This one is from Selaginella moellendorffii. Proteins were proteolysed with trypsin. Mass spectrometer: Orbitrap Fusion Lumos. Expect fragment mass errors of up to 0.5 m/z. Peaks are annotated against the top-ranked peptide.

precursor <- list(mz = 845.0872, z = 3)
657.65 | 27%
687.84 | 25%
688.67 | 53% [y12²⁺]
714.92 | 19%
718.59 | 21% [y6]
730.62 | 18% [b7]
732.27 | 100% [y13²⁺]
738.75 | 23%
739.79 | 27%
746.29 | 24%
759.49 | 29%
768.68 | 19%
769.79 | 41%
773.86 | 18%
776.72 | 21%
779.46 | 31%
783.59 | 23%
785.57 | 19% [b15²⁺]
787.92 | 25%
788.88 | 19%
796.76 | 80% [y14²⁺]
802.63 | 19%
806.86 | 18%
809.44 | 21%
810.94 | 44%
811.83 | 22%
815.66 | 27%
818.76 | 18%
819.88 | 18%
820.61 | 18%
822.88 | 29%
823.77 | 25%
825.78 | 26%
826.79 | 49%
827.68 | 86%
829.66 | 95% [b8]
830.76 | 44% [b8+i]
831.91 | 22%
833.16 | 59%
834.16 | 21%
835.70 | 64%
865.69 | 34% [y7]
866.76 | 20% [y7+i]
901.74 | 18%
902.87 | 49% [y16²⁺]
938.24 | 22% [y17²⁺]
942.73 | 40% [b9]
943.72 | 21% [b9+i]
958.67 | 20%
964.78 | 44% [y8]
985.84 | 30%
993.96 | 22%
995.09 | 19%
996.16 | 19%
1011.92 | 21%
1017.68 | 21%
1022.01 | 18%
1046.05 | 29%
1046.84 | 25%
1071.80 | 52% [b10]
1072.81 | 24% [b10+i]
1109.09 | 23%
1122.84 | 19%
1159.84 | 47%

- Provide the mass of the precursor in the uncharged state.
  Subtract 1.00728 from the m/z and multiply the result by 3: 2532.240 Da.

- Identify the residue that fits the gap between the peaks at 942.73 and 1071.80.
  The gap comes to 129.07. The residue that fits is glutamate (E), residue mass 129.04.

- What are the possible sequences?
  DVEVTDAVIESPNSIVFTQAENR
Est. probability: 0.99

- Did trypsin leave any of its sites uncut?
  Missed cleavages: none.

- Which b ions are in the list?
  b7, b8, b9, b10 and b15.